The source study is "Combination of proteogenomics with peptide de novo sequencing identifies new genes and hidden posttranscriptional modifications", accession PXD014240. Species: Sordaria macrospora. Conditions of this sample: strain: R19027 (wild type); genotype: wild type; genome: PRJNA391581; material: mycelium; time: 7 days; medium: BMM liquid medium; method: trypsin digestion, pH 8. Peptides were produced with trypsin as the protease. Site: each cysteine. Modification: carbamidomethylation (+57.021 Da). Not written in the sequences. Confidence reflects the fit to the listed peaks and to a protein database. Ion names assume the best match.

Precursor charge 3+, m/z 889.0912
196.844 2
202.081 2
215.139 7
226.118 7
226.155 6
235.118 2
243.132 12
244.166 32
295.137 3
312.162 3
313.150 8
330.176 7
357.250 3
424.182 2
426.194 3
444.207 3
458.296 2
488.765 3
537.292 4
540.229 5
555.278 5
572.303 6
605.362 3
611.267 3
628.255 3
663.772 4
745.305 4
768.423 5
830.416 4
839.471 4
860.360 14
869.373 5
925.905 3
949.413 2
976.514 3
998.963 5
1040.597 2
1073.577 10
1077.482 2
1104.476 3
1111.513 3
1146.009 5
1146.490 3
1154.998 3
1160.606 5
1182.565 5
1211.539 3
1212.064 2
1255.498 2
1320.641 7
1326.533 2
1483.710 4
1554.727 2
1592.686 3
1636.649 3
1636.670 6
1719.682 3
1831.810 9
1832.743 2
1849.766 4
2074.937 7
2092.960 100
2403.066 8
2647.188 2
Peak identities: 244.17: y2 +PK; 357.25: y3 +L; 458.30: y4 +T; 605.36: y5 +F; 768.42: y6 +Y; 839.47: y7 +A; 976.51: y8 +H; 488.77: y8 2+; 1073.58: y9 +P; 537.29: y9 2+; 1160.61: y10 +S; 1320.64: y11 +C; 1483.71: y12 +Y; 1554.73: y13 +A; 998.96: y17 2+; 1212.06: y21 2+; 243.13: b2 +LE; 444.21: b4 +SN; 572.30: b5 +K; 1111.51: b10; 1182.57: b11 +A; 1592.69: b14 +YCS; 949.41: b17 2+ +PHA; 1104.48: b19 2+ +YF; 1155.00: b20 2+ +T; 1211.54: b21 2+ +L; 226.16: y2-H2O; 426.19: b4-H2O; 555.28: b5-NH3; 1146.01: b20-H2O 2+; 1146.49: b20-NH3 2+; 215.14: a2; 202.08: internal SN; 235.12: internal PH; 330.18: internal SNK; 540.23: internal PPTED; 611.27: internal PPTEDA
Peptide matches:
  LESNKPPTEDAYCSPHAYFTLPK 0.99
Modified residues: only the fixed ones
Theoretical neutral mass: 2664.2530 Da
Mass error: -0.5 ppm
Intensity explained: 46%
Source protein: Protein PBN1 (SMACR_08100, A0A8S8ZMP2)
Position in protein: 314-336
Organism: Sordaria macrospora
Precursor neutral mass: 2664.252 Da